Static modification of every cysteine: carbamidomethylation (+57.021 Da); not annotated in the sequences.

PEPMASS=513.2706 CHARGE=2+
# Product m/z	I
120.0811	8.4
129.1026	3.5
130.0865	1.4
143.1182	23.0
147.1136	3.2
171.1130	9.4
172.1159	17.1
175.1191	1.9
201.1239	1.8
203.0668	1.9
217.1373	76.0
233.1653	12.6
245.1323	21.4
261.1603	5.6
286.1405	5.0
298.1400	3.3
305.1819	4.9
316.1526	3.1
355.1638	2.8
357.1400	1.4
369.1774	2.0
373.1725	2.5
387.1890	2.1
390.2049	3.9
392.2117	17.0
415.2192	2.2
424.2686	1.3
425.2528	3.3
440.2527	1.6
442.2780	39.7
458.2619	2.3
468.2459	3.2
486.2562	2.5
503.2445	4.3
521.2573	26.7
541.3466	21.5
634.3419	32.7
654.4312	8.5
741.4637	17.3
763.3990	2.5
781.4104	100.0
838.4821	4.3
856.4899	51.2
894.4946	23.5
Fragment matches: 781.4104 -> y7; 217.1373 -> a2; 634.3419 -> y6; 521.2573 -> y5; 894.4946 -> y8; 245.1323 -> b2; 392.2117 -> y4; 233.1653 -> int. LF-CO; 120.0811 -> immonium F; 261.1603 -> int. LF; 305.1819 -> y3; 503.2445 -> y5-H2O; 390.2049 -> int. FIE; 129.1026 -> y1-H2O; 147.1136 -> y1; 763.3990 -> y7-H2O; 201.1239 -> y2-NH3; 130.0865 -> y1-NH3
Peptide candidates:
1. MLFIESSAK: very strong
Mods: none
Precursor error: +0.3 ppm
Backbone bonds with an ion: 7 of 8
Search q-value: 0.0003
Observed mass: 1024.527 Da

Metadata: Species listed for the study: Spodoptera frugiperda and Trichoplusia ni. Recorded for this sample: strain: High Five; material: cells; extract: tryptic peptides, high pH reversed-phase prefractionated; method: MaxQuant Andromeda peak list, HCD FTMS. The protease here was trypsin. Where isotope peaks gave a fragment's charge, it was converted to its singly charged m/z.